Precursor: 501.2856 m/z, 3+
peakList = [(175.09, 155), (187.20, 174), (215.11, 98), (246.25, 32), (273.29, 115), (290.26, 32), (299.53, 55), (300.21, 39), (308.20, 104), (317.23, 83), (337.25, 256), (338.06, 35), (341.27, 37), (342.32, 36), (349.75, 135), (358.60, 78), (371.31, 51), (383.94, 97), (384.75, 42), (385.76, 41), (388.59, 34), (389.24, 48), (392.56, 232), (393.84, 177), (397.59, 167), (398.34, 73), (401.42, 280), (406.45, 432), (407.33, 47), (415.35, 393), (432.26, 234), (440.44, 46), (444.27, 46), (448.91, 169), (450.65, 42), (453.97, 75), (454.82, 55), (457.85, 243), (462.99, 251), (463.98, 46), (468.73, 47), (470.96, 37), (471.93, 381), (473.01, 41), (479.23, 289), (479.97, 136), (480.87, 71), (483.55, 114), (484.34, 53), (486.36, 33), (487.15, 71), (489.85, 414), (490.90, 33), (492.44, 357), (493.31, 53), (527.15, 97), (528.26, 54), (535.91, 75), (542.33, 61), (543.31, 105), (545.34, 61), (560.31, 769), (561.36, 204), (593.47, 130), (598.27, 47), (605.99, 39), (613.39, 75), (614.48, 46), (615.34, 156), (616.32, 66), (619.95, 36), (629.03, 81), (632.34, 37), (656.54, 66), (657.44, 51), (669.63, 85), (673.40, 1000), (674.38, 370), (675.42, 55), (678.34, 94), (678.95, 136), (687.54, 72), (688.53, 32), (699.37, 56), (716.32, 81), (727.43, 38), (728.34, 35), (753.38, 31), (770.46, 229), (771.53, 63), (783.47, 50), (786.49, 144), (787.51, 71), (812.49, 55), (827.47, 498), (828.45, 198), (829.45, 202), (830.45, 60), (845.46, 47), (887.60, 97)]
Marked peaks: 673.40 [y6+] | 560.31 [y5+] | 406.45 [b7-H2O++] | 415.35 [b7++] | 471.93 [b8++] | 674.38 [y6+ iso1] | 337.25 [y6++] | 462.99 [b8-H2O++] | 432.26 [y4+] | 561.36 [y5+ iso1] | 829.45 [b7+] | 393.84 [y7++] | 615.34 [b5+] | 786.49 [y7+] | 349.75 [b6-H2O++] | 593.47 [b10++] | 543.31 [y5-NH3+] | 308.20 [b5++] | 887.60 [y8+] | 678.34 [b12++ or y12-H2O++] | 317.23 [y3+] | 716.32 [b6+] | 629.03 [b11++] | 787.51 [y7+ iso1] | 616.32 [b5+ iso1] | 542.33 [y5-H2O+] | 830.45 [b7+ iso1] | 371.31 [b3+] | 598.27 [b5-NH3+] | 444.27 [y8++] | 300.21 [y3-NH3+] | 246.25 [y2+]
Rank 1: KKNEDTLLQDAVK (0.99)
Modified residues: none | Matched intensity: 49% | Neutral mass: 1500.835 Da

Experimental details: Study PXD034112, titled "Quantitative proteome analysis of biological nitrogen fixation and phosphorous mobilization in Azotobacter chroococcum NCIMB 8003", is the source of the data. Experimental condition: organism: Azotobacter chroococcum; strain: NCIMB 8003; material: cells. Proteins were digested with trypsin. These are CID spectra acquired on Orbitrap Fusion. MS2 resolution: low (0.5 m/z tolerance).